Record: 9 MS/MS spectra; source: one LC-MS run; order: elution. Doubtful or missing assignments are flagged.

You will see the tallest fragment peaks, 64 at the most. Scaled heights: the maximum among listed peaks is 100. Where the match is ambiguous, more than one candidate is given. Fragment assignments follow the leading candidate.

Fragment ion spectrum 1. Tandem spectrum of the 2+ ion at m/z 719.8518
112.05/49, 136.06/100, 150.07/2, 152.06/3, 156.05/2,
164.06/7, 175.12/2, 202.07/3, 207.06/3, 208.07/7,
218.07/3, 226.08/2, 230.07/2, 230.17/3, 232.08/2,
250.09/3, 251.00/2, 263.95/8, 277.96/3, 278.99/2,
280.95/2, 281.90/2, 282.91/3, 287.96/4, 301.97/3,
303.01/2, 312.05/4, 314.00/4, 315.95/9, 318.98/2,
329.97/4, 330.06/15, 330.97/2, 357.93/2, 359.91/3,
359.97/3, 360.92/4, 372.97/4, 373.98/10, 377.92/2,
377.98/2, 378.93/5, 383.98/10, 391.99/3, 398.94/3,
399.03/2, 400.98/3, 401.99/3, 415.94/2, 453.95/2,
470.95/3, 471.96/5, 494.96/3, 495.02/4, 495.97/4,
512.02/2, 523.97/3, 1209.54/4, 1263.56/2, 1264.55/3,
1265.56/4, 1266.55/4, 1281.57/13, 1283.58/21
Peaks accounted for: 175.12 = y1
Likeliest peptide: (+304.21)-GGGGGGGSSSNAGGR (tentative)

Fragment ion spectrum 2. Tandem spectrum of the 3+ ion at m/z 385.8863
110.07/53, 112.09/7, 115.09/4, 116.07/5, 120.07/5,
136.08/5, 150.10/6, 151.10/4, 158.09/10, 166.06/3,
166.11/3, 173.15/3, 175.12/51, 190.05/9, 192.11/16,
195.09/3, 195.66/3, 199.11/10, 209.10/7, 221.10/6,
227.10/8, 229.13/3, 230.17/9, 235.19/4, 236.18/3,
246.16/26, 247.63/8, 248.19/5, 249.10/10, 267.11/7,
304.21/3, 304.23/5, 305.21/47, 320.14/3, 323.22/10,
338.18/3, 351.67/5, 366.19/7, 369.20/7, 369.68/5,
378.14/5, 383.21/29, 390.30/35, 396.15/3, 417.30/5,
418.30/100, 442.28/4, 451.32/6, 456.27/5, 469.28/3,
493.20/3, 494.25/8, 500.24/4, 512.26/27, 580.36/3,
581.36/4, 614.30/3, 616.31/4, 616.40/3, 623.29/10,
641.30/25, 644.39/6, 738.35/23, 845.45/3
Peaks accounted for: 175.12 = y1, 246.16 = y2, 383.21 = y3, 192.11 = y3++, 512.26 = y4, 641.30 = y5, 738.35 = y6, 369.68 = y6++, 418.30 = b1, 644.39 = b3, 158.09 = y1-NH3, 229.13 = y2-NH3, 366.19 = y3-NH3, 494.25 = y4-H2O, 247.63 = y4-H2O++, 623.29 = y5-H2O, 390.30 = a1, 616.40 = a3, 199.11 = internal PE-CO, 209.10 = internal HA, 227.10 = internal PE, 249.10 = internal EH-H2O, 267.11 = internal EH, 378.14 = internal EEH-H2O, 396.15 = internal EEH, 493.20 = internal PEEH, 110.07 = Imm-H, 112.09 = Imm-R-NH3, 305.21 = tag ion
Likeliest peptide: (+304.21)-LPEEHAR (confident)

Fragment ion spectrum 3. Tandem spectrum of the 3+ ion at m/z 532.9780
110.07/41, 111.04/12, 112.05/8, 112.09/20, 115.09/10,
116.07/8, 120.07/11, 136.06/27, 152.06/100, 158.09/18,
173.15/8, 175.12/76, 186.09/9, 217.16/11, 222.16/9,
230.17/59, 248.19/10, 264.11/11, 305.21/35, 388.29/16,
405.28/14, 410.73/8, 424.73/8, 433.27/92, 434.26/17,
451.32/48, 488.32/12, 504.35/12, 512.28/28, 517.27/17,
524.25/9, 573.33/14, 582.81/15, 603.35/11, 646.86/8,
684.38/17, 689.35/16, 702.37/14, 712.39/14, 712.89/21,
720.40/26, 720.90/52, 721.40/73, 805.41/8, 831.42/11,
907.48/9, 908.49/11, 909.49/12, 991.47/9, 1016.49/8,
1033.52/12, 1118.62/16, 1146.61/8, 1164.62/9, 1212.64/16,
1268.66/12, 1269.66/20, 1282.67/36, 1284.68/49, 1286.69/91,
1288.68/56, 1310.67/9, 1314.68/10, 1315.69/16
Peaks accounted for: 451.32 = y1, 434.26 = b1, 424.73 = b4++, 1033.52 = b6, 517.27 = b6++, 1146.61 = b7, 573.33 = b2-NH3, 702.37 = b3-NH3, 831.42 = b4-NH3, 1016.49 = b6-NH3, 1118.62 = a7, 112.09 = Imm-R-NH3, 305.21 = tag ion
Likeliest peptide: (+304.21)-EREEANLK(+304.21) (fairly confident)
Probable co-eluting peptide: (+304.21)-RM(+15.99)GESDDSILR/3 at m/z 533.61, with 175.12 = y1, 488.32 = y4, 603.35 = y5, 805.41 = y7, 991.47 = y9

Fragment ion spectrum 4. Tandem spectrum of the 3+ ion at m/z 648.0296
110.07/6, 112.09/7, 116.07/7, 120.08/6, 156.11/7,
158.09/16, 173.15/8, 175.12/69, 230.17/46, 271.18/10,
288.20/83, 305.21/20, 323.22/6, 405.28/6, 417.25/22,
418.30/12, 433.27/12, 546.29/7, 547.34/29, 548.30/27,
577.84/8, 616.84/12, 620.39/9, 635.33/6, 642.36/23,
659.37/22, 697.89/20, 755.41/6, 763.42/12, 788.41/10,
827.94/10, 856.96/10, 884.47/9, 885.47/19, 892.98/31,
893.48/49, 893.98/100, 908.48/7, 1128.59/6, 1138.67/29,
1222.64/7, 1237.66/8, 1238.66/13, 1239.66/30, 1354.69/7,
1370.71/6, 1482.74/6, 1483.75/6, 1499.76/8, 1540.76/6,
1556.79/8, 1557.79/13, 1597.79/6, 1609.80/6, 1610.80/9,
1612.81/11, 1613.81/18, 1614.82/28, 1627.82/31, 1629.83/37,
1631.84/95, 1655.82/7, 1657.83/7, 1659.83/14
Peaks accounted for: 175.12 = y1, 288.20 = y2, 417.25 = y3, 546.29 = y4, 659.37 = y5, 788.41 = y6, 697.89 = y9++, 755.41 = y10++, 433.27 = b1, 548.30 = b2, 635.33 = b3, 577.84 = b5++, 642.36 = b6++, 763.42 = b8++, 827.94 = b9++, 158.09 = y1-NH3, 271.18 = y2-NH3, 405.28 = a1, 112.09 = Imm-R-NH3, 305.21 = tag ion
Likeliest peptide: (+304.21)-QDSSK(+304.21)ELEELR (confident)

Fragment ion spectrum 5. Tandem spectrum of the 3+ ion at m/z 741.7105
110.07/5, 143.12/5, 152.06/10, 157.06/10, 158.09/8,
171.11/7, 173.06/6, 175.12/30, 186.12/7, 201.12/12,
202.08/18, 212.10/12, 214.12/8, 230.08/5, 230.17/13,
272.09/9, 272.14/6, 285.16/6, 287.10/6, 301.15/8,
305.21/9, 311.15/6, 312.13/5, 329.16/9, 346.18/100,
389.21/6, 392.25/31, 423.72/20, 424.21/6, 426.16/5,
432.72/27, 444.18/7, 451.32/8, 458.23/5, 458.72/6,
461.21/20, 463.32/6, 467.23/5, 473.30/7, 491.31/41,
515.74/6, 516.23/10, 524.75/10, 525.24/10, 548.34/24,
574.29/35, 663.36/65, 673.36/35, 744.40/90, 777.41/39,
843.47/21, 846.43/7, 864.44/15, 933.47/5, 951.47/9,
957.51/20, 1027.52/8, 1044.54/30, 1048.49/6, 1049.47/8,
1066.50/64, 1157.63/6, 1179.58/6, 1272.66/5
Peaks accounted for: 175.12 = y1, 346.18 = y3, 461.21 = y4, 574.29 = y5, 673.36 = y6, 744.40 = y7, 843.47 = y8, 957.51 = y9, 1044.54 = y10, 1157.63 = y11, 1272.66 = y12, 392.25 = b1, 491.31 = b2, 548.34 = b3, 663.36 = b4, 777.41 = b5, 864.44 = b6, 951.47 = b7, 1066.50 = b8, 1179.58 = b9, 158.09 = y1-NH3, 272.14 = y2-NH3, 329.16 = y3-NH3, 444.18 = y4-NH3, 1027.52 = y10-NH3, 473.30 = b2-H2O, 846.43 = b6-H2O, 933.47 = b7-H2O, 1048.49 = b8-H2O, 1049.47 = b8-NH3, 463.32 = a2, 143.12 = internal VA-CO, 171.11 = internal VA, 173.06 = internal GD, 186.12 = internal NV-CO, 201.12 = internal LS, 202.08 = internal NS, 214.12 = internal NV, 230.08 = internal DN, 285.16 = internal NVA, 287.10 = internal GDN, 301.15 = internal SNV, 305.21 = tag ion
Likeliest peptide: (+304.21)-SVGDNSSDLSNVAVIDGNR (confident)

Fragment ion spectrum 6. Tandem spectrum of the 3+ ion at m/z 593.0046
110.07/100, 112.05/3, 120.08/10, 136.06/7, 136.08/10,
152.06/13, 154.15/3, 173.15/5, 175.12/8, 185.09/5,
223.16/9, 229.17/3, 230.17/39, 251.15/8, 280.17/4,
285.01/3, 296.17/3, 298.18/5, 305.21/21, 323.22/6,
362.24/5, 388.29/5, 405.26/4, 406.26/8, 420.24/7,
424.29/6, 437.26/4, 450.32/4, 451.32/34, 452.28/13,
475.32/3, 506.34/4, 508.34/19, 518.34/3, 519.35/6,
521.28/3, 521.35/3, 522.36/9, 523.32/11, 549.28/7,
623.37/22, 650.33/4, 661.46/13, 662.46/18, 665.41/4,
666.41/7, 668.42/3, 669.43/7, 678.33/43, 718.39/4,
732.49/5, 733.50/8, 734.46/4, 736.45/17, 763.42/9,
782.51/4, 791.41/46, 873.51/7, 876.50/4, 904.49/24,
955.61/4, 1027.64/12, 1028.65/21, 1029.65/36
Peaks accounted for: 451.32 = y1, 508.34 = y2, 623.37 = y3, 736.45 = y4, 873.51 = y5, 437.26 = y5++, 420.24 = b1, 549.28 = b2, 678.33 = b3, 791.41 = b4, 904.49 = b5, 521.28 = b6++, 650.33 = a3, 763.42 = a4, 876.50 = a5, 223.16 = internal IH-CO, 251.15 = internal IH, 110.07 = Imm-H, 305.21 = tag ion
Likeliest peptide: (+304.21)-DEELIHLDGK(+304.21) (confident)

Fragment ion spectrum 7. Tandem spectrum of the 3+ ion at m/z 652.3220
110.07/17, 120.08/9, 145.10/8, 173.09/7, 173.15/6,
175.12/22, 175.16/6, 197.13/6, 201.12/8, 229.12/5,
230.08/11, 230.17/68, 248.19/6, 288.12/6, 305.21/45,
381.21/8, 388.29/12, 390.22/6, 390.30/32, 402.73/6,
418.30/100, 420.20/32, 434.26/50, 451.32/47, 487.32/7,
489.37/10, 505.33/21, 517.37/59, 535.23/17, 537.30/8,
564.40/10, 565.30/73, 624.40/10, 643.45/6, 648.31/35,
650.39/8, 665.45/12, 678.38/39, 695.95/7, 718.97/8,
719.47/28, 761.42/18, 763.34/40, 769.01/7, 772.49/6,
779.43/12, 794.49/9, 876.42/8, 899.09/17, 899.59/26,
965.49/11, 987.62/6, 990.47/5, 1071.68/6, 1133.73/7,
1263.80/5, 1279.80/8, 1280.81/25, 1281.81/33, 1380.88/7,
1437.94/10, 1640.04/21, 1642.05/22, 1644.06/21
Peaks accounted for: 175.12 = y1, 420.20 = y3, 535.23 = y4, 648.31 = y5, 763.34 = y6, 876.42 = y7, 990.47 = y8, 434.26 = b1, 565.30 = b2, 678.38 = b3, 779.43 = b4, 965.49 = b6, 761.42 = b4-H2O, 537.30 = a2, 650.39 = a3, 288.12 = internal TAD, 305.21 = tag ion
Likeliest peptide: (+304.21)-EMLTADNLDIDNMR (confident)

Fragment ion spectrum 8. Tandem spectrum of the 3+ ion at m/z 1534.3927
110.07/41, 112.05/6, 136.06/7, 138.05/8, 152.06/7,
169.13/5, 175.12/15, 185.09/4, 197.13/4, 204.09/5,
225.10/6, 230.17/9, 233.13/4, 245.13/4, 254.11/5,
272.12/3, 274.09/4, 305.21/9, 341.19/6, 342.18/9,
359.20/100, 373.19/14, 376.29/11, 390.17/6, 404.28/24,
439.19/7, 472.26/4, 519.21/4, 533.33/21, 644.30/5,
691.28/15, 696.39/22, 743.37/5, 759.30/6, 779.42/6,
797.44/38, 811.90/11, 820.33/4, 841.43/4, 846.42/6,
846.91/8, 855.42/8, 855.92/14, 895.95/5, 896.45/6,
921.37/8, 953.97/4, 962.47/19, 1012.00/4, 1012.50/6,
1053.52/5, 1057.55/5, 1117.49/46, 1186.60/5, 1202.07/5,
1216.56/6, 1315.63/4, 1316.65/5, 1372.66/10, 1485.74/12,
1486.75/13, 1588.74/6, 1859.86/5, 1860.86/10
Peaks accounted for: 175.12 = y1, 359.20 = y3, 691.28 = y6, 820.33 = y7, 921.37 = y8, 1117.49 = y10, 1216.56 = y11, 1588.74 = y14, 1859.86 = y17, 404.28 = b1, 533.33 = b2, 696.39 = b3, 797.44 = b4, 1057.55 = b6, 1186.60 = b7, 1315.63 = b8, 1372.66 = b9, 1485.74 = b10, 811.90 = b11++, 855.42 = b12++, 962.47 = b14++, 1012.00 = b15++, 341.19 = y3-H2O, 342.18 = y3-NH3, 779.42 = b4-H2O, 846.42 = b12-H2O++, 895.95 = b13-H2O++, 1053.52 = b16-H2O++, 376.29 = a1, 169.13 = internal PV-CO, 185.09 = internal SP, 197.13 = internal PV, 225.10 = internal HS, 245.13 = internal PF, 254.11 = internal PSS-H2O, 272.12 = internal PSS, 373.19 = internal PFQ, 390.17 = internal PYE, 439.19 = internal HSVD, 472.26 = internal PFQV, 519.21 = internal PYEE, 644.30 = internal PSSPFQ, 110.07 = Imm-H, 305.21 = tag ion, 846.91 = b12-H2O++ isotope, 855.92 = b12++ isotope, 896.45 = b13-H2O++ isotope, 1012.50 = b15++ isotope, 1316.65 = b8 isotope, 1486.75 = b10 isotope, 1860.86 = y17 isotope
Likeliest peptide: (+304.21)-VEYTPYEEGLHSVDVTYDGSPVPSSPFQVPVTEGC(+57.02)DPSR (confident)

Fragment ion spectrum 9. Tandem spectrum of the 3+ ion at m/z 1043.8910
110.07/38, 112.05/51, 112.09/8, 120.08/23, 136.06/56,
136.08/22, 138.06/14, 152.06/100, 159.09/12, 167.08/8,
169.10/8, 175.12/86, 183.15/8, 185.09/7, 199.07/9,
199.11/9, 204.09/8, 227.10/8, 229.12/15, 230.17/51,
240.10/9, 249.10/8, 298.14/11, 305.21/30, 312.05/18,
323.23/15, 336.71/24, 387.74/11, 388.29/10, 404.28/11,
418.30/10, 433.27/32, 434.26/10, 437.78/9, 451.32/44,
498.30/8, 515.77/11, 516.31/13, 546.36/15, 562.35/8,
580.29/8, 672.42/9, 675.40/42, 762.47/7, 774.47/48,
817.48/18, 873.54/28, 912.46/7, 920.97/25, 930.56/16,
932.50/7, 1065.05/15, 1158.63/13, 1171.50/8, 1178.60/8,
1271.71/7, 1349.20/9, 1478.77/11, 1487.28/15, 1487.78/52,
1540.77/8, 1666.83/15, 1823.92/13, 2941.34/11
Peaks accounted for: 175.12 = y1, 516.31 = y4, 672.42 = y5, 336.71 = y5++, 515.77 = y8++, 580.29 = y9++, 920.97 = y16++, 1178.60 = y21++, 1349.20 = y24++, 433.27 = b1, 546.36 = b2, 675.40 = b3, 774.47 = b4, 873.54 = b5, 498.30 = y4-H2O, 1540.77 = y13-NH3, 1823.92 = y16-NH3, 912.46 = y16-NH3++, 1158.63 = b8-H2O, 1271.71 = b9-H2O, 112.09 = Imm-R-NH3, 305.21 = tag ion
Likeliest peptide: (+304.21)-QLEVVESSIPSVGLVEENEDRLIDR (fairly confident)

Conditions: Derived from Homo sapiens. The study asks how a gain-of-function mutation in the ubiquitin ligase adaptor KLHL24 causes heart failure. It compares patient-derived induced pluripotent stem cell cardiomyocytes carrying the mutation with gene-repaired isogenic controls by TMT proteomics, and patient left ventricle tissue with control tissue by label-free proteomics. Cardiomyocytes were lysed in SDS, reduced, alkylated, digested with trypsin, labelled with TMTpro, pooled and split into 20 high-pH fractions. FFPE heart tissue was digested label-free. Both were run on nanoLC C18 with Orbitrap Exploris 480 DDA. Cleavage enzyme: trypsin. Which instrument and fragmentation? Orbitrap Exploris 480 and HCD.